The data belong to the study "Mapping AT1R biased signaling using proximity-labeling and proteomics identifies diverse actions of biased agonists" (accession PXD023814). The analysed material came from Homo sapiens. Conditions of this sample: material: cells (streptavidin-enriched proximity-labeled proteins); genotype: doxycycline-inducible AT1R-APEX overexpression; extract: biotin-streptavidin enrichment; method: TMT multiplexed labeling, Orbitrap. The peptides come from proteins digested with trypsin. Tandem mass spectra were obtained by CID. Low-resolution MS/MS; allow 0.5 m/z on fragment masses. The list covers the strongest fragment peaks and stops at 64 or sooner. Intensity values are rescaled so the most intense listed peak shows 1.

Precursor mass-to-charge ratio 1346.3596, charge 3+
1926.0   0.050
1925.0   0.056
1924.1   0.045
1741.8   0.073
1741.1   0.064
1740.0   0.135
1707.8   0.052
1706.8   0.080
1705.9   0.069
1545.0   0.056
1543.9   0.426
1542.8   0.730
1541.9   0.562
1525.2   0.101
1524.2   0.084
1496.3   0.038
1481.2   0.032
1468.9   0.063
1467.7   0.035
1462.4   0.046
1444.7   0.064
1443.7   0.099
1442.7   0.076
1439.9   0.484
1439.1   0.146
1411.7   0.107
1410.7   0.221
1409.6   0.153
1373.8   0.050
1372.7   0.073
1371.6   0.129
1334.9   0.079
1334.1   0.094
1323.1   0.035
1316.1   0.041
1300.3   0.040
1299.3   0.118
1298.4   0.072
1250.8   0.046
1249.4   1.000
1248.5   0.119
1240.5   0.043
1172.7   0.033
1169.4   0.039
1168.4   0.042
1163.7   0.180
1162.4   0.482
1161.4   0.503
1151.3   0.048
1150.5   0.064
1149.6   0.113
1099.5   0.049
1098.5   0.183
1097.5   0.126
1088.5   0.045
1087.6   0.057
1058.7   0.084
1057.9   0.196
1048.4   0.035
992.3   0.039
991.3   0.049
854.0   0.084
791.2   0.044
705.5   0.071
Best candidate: (tmt)-ENSGSSSIGIPIAVPTPSPPTIGPAAPGSAPGSQYGTMTR
How sure: 90%
Formula: C172[13C]4H283N46[15N]O59S
Precursor error: +3.8 ppm
Source protein: Isoform 3 of Abl interactor 1 (ABI1, Q8IZP0-3)
Residues: 250-289
Measured neutral mass: 4036.057 Da
Stretches of unproven order: E1-S6, S7-I8, P11-I12, P15-T16, P17-S18, P19-I22, G23-A26, P27-S29, P31-R40
Matched peaks: 705.5 = y14++, 791.2 = b6+, 991.3 = b8+, 992.3 = b8+ isotope, 1048.4 = b9+, 1057.9 = y22++, 1097.5 = y10+, 1149.6 = y24++, 1161.4 = b10+, 1168.4 = y11+, 1169.4 = y11+ isotope, 1248.5 = y26++, 1298.4 = y27++, 1334.1 = y28++, 1371.6 = b12+, 1372.7 = b12+ isotope, 1409.6 = y14+, 1439.1 = y30++, 1442.7 = b13+, 1524.2 = y32++, 1541.9 = b14+, 1705.9 = y18+, 1706.8 = y18+ isotope, 1740.0 = b16+, 1741.1 = b16+ isotope, 1924.1 = b18+, 1925.0 = b18+ isotope